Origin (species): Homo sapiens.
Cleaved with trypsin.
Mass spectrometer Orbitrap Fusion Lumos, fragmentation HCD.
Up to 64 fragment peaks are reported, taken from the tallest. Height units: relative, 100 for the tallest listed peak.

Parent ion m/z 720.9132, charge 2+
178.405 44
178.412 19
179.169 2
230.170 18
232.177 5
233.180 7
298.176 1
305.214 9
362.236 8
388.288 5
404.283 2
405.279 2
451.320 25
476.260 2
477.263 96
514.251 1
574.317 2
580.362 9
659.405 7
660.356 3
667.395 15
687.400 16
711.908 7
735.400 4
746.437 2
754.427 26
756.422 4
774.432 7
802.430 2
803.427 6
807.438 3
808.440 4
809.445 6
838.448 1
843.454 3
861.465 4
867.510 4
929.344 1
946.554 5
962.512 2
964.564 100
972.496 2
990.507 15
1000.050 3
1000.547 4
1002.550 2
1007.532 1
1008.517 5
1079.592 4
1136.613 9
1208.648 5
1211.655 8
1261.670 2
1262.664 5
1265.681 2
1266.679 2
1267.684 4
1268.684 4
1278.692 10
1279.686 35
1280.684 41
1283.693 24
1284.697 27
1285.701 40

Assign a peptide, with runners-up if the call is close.
[+304.2071]-GDPLSSEK[+304.2071]
Probability: 0.99
Next best: nothing close

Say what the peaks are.
298.18 (internal-PLS) | 305.21 (whole tag) | 362.24 (b(1)) | 451.32 (y(1)) | 477.26 (b(2)) | 514.25 (internal-PLSSE) | 574.32 (b(3)) | 580.36 (y(2)) | 659.41 (a(4)) | 667.40 (y(3)) | 687.40 (b(4)) | 711.91 (parent-H2O^2) | 746.44 (a(5)) | 754.43 (y(4)) | 756.42 (b(5)-H2O) | 774.43 (b(5)) | 843.45 (b(6)-H2O) | 861.47 (b(6)) | 867.51 (y(5)) | 946.55 (y(6)-H2O) | 962.51 (a(7)) | 964.56 (y(6)) | 972.50 (b(7)-H2O) | 990.51 (b(7)) | 1079.59 (y(7))

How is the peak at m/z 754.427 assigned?
m/z 754.427 is due to y(4), that is, the last 4 residues (SSEK), charge 1+.

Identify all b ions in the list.
b1, b2, b3, b4, b5, b6 and b7.

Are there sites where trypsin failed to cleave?
Missed cleavages: none.